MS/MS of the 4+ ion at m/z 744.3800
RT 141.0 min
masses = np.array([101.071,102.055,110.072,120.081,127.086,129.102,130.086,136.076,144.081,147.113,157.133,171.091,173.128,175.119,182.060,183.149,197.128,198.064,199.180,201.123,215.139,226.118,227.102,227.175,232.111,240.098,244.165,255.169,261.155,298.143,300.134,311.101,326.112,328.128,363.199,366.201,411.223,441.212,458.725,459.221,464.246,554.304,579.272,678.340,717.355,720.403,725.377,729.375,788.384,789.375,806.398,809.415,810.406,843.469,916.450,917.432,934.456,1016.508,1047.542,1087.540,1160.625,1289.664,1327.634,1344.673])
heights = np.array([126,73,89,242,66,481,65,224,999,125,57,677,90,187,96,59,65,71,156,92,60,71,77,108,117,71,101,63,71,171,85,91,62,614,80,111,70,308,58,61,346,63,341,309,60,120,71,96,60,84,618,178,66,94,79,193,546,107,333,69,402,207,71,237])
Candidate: [+42.0106]-FLEQQNQVLQTKWELLQQVDTSTR (90%)
PTMs: acetylation on the N-terminus
Chemical formula: C131H208N36O43
Monoisotopic mass: 2973.5196 Da
Error: -9.6 ppm
Bond coverage: 10 of 23
Source protein: Keratin, type II cytoskeletal 1 (KRT1, P04264)
Position in protein: 200-223
Residues whose order the peaks leave open: F1-W13, S22-T23
Peak assignments: 175.119 y1+ | 363.199 y3+ | 464.246 y4+ | 579.272 y5+ | 678.340 y6+ | 806.398 y7+ | 934.456 y8+ | 1047.542 y9+ | 1160.625 y10+ | 1289.664 y11+ | 788.384 y7-H2O+ | 789.375 y7-NH3+ | 916.450 y8-H2O+ | 917.432 y8-NH3+ | 458.725 y8-H2O++ | 459.221 y8-NH3++ | 729.375 y12-H2O++ | 101.071 immonium Q | 102.055 immonium E | 120.081 immonium F

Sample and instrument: Source species: Homo sapiens. The digestion used trypsin. Fragmentation by HCD.